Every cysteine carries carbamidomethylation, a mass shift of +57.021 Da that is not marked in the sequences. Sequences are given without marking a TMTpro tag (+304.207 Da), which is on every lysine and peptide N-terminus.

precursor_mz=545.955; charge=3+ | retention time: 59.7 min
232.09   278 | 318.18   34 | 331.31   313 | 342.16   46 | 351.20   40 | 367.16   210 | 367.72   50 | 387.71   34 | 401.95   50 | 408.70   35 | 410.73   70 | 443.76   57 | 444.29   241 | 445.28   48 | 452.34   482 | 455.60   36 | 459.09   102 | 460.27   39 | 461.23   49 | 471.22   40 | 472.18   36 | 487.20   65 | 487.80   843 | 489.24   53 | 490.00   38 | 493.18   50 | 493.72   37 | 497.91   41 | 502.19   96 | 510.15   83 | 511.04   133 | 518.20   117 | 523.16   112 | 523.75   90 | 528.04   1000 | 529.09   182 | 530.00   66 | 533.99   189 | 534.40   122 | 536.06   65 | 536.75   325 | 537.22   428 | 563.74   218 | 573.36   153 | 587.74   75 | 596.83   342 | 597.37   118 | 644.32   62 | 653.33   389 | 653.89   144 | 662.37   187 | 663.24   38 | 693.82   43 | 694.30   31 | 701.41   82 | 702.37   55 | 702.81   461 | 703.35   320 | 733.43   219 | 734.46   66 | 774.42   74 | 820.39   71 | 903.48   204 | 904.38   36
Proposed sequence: EDLASDQELVGR, probability 0.99
Molecular formula: C62[13C]7H115N17[15N]2O26; Share of listed intensity explained: 46%; Bond coverage: 8 of 11; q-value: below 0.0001; Measured neutral mass: 1634.843 Da; Order not shown by the fragments: E1-L3, G11-R12
Ions assigned: {"y2": 232.09, "y3": 331.31, "y4": 444.29, "y5": 573.36, "y6": 701.41, "y6²⁺": 351.20, "y7²⁺": 408.70, "y8": 903.48, "y8²⁺": 452.34, "y9²⁺": 487.80, "b3": 662.37, "b4": 733.43, "b5": 820.39, "b8²⁺": 596.83, "b9²⁺": 653.33, "b10²⁺": 702.81, "y4 isotope": 445.28, "b3 isotope": 663.24, "b4 isotope": 734.46, "y8 isotope": 904.38}

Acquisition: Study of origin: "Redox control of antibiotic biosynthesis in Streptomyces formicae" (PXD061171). The sample was sourced from Streptomyces formicae. Digest: trypsin. Run on Orbitrap Eclipse, fragmented with CID. Fragment tolerance: 0.5 m/z.